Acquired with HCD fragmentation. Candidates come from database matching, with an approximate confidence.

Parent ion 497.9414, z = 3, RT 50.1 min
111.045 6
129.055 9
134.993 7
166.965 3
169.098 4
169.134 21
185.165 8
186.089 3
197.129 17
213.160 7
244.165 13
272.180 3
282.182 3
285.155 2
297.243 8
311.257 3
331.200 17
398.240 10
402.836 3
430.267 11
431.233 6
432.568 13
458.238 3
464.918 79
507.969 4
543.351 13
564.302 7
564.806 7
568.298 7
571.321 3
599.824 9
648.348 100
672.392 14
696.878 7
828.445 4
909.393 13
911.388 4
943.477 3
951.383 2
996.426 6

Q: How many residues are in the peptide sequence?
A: 13 residues.

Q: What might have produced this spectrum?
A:
1. VPPALADFIHQQR: firm

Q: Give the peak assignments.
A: 648.348 (y11++), 464.918 (y12+++), 169.134 (a2), 197.129 (b2), 432.568 (y11+++), 599.824 (y10++), 564.806 (y9++ 13C), 564.302 (y9++), 696.878 (y12++), 568.298 (y4), 431.233 (y3), 828.445 (y6), 282.182 (int(PAL)), 943.477 (y7)